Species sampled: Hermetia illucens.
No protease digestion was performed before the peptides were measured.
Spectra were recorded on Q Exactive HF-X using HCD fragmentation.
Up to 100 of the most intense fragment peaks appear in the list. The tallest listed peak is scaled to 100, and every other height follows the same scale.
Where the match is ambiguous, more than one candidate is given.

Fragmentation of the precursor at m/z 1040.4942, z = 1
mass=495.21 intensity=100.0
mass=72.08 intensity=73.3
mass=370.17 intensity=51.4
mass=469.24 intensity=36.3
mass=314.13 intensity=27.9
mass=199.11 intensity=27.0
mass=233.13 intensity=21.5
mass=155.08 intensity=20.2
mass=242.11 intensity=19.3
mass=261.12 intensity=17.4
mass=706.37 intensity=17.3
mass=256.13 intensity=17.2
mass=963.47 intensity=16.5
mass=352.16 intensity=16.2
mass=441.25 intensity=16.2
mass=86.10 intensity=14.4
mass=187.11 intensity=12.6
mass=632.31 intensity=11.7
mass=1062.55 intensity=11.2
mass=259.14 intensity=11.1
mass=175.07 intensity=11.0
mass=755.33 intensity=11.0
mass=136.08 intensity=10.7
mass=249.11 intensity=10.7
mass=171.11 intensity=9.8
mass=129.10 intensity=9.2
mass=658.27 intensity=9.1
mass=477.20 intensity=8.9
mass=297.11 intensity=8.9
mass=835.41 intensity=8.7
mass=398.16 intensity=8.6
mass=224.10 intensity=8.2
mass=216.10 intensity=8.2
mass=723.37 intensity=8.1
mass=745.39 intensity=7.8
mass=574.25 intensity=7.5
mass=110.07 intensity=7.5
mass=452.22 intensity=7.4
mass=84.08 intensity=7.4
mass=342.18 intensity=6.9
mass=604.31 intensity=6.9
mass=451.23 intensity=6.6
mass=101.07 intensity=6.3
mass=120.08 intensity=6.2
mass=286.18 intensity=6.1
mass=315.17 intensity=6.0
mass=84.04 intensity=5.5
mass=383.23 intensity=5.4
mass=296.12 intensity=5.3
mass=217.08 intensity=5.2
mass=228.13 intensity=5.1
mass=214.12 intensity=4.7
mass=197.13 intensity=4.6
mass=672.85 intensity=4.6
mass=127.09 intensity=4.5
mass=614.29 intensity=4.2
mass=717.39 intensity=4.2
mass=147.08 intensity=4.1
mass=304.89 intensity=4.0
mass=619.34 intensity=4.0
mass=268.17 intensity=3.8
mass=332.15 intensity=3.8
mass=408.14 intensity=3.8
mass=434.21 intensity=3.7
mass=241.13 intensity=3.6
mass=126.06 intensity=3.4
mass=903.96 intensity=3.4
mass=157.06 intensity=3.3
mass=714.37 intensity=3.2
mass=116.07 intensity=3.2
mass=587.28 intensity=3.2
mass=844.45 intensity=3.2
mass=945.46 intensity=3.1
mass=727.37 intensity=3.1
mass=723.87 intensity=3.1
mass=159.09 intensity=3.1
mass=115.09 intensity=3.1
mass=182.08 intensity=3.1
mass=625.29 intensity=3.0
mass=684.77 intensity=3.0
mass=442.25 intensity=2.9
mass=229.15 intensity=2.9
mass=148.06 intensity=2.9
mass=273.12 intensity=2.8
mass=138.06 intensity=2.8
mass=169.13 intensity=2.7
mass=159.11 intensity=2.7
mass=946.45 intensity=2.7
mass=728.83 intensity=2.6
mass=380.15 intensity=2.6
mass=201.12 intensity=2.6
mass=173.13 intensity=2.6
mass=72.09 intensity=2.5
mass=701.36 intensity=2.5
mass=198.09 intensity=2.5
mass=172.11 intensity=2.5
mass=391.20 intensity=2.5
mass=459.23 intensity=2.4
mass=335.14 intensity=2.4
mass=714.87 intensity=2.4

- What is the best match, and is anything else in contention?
  SVVPYPTDY - secure, 99%

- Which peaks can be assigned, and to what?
  imm. V: 72.08
imm. Y: 136.08
a2: 159.11
y1: 182.08
b2: 187.11
b3: 286.18
internal PTD-H2O: 296.12
y2: 297.11
internal PTD: 314.13
y3-H2O: 380.15
b4: 383.23
y3: 398.16
internal PYPT: 459.23
y4-H2O: 477.20
y4: 495.21
internal PYPTD: 574.25
y5: 658.27
y6: 755.33
Likely co-fragmented peptide: SSVPGSQVYLVQESRTITE (2+, m/z 1040.53): y1 148.06, b2 175.07, y2 249.11, y5 619.34, y6 706.37, y7 835.41, y8 963.47, y9 1062.55